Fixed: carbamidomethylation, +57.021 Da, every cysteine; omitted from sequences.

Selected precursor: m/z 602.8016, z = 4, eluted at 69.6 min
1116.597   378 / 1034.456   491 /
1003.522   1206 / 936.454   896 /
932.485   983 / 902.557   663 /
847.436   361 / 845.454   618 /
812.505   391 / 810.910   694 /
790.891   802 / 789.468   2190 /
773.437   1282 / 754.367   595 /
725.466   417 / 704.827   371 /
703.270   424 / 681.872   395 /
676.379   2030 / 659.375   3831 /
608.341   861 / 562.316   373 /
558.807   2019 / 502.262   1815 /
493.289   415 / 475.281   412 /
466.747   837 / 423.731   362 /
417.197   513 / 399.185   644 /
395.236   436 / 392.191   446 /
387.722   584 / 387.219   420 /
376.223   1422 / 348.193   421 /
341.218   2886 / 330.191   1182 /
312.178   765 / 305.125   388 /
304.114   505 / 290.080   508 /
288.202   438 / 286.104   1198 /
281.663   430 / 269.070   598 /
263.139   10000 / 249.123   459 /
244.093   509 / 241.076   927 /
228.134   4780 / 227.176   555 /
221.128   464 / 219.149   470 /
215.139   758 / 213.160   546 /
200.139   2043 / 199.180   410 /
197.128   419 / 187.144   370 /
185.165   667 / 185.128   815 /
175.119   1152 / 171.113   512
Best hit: GINECEIETFVIASWPHIHR 0.99
Monoisotopic mass: 2407.1743 Da | Precursor error: +1.2 ppm | Share of listed intensity explained: 28% | Bonds covered: 12 of 19 | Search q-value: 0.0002 | Protein: SMB domain-containing protein (PSYICH_LOCUS1891, A0A9P0CIX3) | Location: 423-442 | Taxon: Psylliodes chrysocephalus | Neutral mass: 2407.177 Da | Residues whose order the peaks leave open: G1-I2, N3-E6, I7-T9, H17-I18
What each peak is:
171.11 → b2+
175.12 → y1+
281.66 → y4++
312.18 → y2+
330.19 → y5++
348.19 → TFV internal
466.75 → y7++
502.26 → y8++
558.81 → y9++
562.32 → y4+
608.34 → y10++
659.38 → y5+
681.87 → y11++
703.27 → b6+
845.45 → y6+
932.49 → y7+
1003.52 → y8+
1116.60 → y9+

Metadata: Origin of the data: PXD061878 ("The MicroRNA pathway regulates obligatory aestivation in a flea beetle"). Source organism: Psylliodes chrysocephalus. Digestion enzyme: trypsin. Mass spectrometer Q Exactive, fragmentation HCD.